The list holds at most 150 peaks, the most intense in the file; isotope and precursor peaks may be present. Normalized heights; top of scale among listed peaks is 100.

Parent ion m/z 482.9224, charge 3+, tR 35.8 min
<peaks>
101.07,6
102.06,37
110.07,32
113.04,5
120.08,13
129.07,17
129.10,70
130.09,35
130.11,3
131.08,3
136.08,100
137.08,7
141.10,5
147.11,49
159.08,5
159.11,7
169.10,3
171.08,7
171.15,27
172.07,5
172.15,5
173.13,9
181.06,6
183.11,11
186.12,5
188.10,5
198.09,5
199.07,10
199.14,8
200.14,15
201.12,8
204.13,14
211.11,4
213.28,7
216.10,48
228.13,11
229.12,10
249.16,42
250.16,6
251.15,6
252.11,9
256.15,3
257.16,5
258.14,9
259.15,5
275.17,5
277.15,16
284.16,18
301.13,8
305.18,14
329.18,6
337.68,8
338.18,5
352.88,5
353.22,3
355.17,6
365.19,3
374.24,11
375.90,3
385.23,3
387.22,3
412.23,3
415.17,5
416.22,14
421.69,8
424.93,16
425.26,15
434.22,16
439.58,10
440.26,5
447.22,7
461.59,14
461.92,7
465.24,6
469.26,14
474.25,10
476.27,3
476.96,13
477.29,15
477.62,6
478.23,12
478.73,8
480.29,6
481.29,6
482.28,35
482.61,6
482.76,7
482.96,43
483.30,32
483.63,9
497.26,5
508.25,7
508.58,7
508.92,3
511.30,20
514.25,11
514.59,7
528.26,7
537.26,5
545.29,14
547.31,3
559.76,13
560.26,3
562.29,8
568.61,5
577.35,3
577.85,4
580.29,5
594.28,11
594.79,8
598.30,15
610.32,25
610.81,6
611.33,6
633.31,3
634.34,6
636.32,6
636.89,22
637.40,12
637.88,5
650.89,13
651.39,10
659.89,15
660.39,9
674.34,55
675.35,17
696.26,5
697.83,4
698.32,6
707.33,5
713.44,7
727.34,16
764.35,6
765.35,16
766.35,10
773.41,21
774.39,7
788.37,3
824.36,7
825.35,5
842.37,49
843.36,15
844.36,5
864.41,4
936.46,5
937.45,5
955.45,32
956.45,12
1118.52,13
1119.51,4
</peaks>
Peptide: M[+15.9949]RIGAEVYHNLK (confidence 0.99)
Elemental formula: C63H103N19O18S; Calculated mass: 1445.7449 Da; Error: +0.3 ppm; Cleavages seen: 8 of 11; Measured neutral mass: 1445.745 Da; Order not fixed by the main ion series: M1-G4
Peak identities: 102.06: Imm-E, 110.07: Imm-H, 129.10: y1-H2O, 130.09: y1-NH3, 130.11: y1-H2O isotope, 136.08: Imm-Y, 137.08: Imm-Y isotope, 147.11: y1, 229.12: b4-NH3²⁺, 256.15: y4²⁺, 337.68: y5²⁺, 338.18: y5²⁺ isotope, 365.19: HNL internal, 374.24: y3, 387.22: y6²⁺, 415.17: YHN internal, 461.59: p-CH4SO³⁺, 461.92: p-CH4SO³⁺ isotope, 474.25: b4, 481.29: b5-CH4SO, 511.30: y4, 528.26: b5-NH3, 537.26: b9²⁺, 545.29: b5, 594.28: b10²⁺, 594.79: b10²⁺ isotope, 936.46: b8

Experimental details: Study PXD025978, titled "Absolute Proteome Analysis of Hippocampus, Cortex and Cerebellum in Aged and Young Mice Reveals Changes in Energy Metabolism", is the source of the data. The material is from Mus musculus. Conditions of this sample: strain: C57BL/10J; extract: SDS lysate, MED FASP LysC and trypsin digest. Digestion enzyme: trypsin. Fragmentation by HCD; spectra measured on Q Exactive HF.